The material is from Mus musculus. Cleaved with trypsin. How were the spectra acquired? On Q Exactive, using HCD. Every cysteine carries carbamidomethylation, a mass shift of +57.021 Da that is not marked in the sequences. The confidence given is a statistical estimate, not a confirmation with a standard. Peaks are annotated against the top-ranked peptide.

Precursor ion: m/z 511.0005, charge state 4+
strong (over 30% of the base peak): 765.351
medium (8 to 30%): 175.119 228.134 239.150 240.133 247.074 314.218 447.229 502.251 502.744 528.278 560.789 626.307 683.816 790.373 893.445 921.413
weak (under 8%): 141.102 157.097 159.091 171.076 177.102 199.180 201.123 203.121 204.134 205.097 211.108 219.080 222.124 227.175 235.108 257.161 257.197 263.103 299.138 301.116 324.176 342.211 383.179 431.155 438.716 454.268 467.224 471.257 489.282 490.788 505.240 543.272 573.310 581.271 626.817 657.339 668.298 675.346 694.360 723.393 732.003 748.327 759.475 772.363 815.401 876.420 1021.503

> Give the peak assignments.
y1 (175.119) | y3 (467.224) | y4 (581.271) | y5 (668.298) | y6 (765.351) | y6++ (383.179) | y7 (893.445) | y7++ (447.229) | y8 (1021.503) | y9++ (560.789) | y10++ (626.307) | y11++ (683.816) | y12+++ (505.240) | b2 (342.211) | b3 (471.257) | b4 (528.278) | b5 (675.346) | b6 (790.373) | b7 (921.413) | y6-NH3 (748.327) | y7-NH3 (876.420) | y7-NH3++ (438.716) | y8-H2O++ (502.251) | y8-NH3++ (502.744) | b5-H2O (657.339) | b6-H2O (772.363) | a2 (314.218) | int(GF-CO) (177.102) | int(GF) (205.097) | int(DM-CO) (219.080) | int(VQ) (228.134) | int(FD-CO) (235.108) | int(DM) (247.074) | int(QK) (257.161) | int(FD) (263.103)

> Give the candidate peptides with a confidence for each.
1) K[GG]VEGFDMVQKPSNYER, very strong

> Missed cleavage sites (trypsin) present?
No, none.